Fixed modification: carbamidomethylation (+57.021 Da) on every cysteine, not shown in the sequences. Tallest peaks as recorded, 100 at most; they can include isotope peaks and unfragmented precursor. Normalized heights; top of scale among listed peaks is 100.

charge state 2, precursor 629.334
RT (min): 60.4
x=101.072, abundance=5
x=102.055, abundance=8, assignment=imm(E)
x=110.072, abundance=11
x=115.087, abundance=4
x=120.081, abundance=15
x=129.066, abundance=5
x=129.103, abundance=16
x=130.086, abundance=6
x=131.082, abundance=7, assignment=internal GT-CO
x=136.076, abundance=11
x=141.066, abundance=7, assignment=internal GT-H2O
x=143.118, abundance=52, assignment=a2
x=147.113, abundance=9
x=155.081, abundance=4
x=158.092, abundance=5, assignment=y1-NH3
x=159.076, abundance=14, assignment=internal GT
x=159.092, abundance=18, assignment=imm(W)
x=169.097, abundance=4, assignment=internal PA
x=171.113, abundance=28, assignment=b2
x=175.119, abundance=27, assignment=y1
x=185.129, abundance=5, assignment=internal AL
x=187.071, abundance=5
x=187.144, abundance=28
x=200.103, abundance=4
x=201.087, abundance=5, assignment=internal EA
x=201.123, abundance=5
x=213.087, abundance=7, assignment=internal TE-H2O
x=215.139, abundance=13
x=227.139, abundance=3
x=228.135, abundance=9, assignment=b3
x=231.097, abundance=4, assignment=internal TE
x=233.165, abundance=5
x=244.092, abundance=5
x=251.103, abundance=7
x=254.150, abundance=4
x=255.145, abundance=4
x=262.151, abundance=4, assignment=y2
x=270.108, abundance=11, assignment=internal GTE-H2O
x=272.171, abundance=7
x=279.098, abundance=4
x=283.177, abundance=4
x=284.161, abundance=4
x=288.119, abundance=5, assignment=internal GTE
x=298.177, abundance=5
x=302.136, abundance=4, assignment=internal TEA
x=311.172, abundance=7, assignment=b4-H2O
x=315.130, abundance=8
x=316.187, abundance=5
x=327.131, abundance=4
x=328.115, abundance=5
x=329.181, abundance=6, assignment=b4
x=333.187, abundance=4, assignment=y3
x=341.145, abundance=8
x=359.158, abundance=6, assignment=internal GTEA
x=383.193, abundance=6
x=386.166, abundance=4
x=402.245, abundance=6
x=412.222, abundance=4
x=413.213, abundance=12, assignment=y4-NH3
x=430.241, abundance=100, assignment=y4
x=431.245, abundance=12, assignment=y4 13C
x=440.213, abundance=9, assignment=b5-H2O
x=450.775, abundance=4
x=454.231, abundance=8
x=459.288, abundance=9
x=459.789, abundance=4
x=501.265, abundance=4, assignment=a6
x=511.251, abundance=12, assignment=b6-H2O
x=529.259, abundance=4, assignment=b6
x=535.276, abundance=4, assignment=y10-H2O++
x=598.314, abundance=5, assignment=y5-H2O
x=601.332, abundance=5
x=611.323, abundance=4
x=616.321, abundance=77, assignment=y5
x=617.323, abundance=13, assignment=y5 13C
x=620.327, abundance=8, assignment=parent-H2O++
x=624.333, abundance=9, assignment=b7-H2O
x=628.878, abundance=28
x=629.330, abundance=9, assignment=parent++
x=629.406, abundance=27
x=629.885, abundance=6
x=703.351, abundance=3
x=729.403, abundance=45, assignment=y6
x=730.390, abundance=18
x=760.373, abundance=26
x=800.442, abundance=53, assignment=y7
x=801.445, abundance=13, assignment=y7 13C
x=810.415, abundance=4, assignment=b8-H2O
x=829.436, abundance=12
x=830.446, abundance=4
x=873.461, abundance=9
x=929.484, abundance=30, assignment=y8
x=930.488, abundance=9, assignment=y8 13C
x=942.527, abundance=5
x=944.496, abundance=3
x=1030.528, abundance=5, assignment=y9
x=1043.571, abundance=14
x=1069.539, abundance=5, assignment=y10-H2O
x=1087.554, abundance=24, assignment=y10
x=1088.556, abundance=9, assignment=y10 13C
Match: GLGTEALWPASR (secure, 99%)
Mods: none
Protein: FAD-binding domain protein (MXAN_4302, Q1D4E6)
Protein positions: 452-463
Order taken from the database: G1-L2
Looks chimeric with: TITLVESELPR (2+, m/z 629.36): 215.14 b2 | 272.17 y2 | 316.19 b3 | 601.33 y5 | 829.44 y7 | 873.46 b8 | 942.53 y8 | 1043.57 y9

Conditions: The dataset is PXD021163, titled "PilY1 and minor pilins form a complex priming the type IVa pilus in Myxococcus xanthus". Origin (species): Myxococcus xanthus DK 1622. The enzyme used for digestion was trypsin. Which instrument? Q Exactive.